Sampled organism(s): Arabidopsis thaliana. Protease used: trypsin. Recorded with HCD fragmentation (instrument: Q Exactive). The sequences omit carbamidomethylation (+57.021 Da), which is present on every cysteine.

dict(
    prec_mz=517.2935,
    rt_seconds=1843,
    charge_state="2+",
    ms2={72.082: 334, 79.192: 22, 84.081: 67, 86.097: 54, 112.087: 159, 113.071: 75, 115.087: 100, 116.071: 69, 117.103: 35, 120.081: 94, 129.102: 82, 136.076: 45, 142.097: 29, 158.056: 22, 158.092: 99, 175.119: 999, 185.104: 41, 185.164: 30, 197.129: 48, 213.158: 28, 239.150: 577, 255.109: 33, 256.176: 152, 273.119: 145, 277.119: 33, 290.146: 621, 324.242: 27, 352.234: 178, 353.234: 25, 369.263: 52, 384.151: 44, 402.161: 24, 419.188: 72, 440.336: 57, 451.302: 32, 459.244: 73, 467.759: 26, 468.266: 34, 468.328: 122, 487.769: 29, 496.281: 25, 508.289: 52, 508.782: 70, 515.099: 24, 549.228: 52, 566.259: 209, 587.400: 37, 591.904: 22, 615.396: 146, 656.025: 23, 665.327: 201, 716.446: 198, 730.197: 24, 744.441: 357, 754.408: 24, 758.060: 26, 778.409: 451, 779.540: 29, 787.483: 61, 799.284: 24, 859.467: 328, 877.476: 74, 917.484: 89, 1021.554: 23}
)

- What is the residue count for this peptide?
  Residue count: 8.

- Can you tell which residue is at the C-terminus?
  Arginine [R].

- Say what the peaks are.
  175.119: y(1) +R, 290.146: y(2) +D, 419.188: y(3) +E, 566.259: y(4) +F, 665.327: y(5) +V, 778.409: y(6) +L, 467.759: y(7)(2+) +R, 256.176: b(2) +VR, 369.263: b(3) +L, 468.328: b(4) +V, 615.396: b(5) +F, 744.441: b(6) +E, 859.467: b(7) +D, 158.092: y(1)-NH3, 273.119: y(2)-NH3, 402.161: y(3)-NH3, 549.228: y(4)-NH3, 917.484: y(7)-NH3, 459.244: y(7)-NH3(2+), 239.150: b(2)-NH3, 352.234: b(3)-NH3, 451.302: b(4)-NH3, 440.336: a(4), 587.400: a(5), 716.446: a(6), 508.289: parent-H2O(2+), 508.782: parent-NH3(2+), 185.164: int. LV-CO, 213.158: int. LV, 277.119: int. FE, 72.082: imm(V), 86.097: imm(L/I), 112.087: imm(R-NH3), 120.081: imm(F)

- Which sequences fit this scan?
  VRLVFEDR
Conf.: 99%